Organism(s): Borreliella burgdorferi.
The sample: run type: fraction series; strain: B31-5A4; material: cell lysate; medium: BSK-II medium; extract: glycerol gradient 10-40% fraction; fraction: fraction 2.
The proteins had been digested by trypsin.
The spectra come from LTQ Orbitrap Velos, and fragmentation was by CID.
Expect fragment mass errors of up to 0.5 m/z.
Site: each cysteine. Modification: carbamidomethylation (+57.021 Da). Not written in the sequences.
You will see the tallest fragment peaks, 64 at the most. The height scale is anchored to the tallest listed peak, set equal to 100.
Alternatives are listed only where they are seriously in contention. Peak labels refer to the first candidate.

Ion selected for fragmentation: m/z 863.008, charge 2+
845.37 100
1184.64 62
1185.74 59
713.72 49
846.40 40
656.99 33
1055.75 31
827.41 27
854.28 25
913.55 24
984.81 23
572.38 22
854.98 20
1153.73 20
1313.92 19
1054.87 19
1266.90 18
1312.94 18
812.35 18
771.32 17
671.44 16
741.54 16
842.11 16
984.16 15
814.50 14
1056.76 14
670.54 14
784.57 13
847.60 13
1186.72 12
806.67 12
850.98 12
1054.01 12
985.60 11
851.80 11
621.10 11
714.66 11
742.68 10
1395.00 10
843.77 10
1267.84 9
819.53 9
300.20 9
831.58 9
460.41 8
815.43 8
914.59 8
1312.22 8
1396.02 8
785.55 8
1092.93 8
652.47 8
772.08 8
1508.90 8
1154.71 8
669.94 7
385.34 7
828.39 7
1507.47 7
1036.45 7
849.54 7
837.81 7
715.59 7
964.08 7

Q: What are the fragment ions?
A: 300.20 b3, 385.34 a4, 572.38 y5, 652.47 b6-H2O, 656.99 y12++, 670.54 b6, 671.44 y6, 713.72 y13++, 741.54 b7, 742.68 b7 isotope, 771.32 y14++, 784.57 y7, 785.55 y7 isotope, 806.67 y15++, 812.35 b8, 854.28 precursor-H2O++, 913.55 y8, 914.59 y8 isotope, 984.81 y9, 1036.45 b10-H2O, 1055.75 y10, 1056.76 y10 isotope, 1153.73 b11, 1154.71 b11 isotope, 1184.64 y11, 1185.74 y11 isotope, 1266.90 b12, 1267.84 b12 isotope, 1312.94 y12, 1395.00 b13, 1396.02 b13 isotope

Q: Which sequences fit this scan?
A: LADIKEAAELVLQIAK
Estimated confidence: confident

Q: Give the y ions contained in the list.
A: y5, y6, y7, y8, y9, y10, y11, y12, y13, y14 and y15.

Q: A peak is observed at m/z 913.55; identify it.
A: m/z 913.55 is identified as y8, representing the last 8 residues (ELVLQIAK), charge 1+.

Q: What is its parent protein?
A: Outer surface protein D (ospD, Q44725), residues 227 to 242.